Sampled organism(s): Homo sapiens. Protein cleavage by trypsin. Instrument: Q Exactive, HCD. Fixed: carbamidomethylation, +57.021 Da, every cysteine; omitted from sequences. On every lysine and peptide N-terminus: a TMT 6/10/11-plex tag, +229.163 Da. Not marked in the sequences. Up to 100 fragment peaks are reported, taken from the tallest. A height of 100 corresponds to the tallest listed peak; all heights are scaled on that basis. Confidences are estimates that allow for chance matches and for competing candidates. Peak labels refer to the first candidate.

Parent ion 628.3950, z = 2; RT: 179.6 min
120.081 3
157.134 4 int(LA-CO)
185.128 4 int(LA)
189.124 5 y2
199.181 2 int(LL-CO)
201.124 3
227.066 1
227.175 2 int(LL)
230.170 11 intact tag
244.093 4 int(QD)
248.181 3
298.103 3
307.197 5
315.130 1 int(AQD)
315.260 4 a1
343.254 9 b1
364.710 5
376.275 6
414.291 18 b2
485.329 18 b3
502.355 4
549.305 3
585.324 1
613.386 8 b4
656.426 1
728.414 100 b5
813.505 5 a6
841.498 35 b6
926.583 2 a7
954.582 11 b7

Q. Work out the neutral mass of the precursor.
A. 1254.775 Da. Working: subtract the proton mass 1.00728 from the m/z, then multiply by 2.

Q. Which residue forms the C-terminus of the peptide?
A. V (valine).

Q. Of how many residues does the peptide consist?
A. 10 residues in total.

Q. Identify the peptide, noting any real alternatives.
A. IAAQDLLLAV 0.99

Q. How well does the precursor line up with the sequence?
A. Against the calculated m/z of 628.3948, the error is +0.3 ppm.

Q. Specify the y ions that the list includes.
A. y2.

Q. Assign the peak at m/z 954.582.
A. At m/z 954.582: b7, corresponding to the first 7 residues (IAAQDLL), charge 1+.

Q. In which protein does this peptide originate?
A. Importin-9 (IPO9, Q96P70), residues 400 to 409.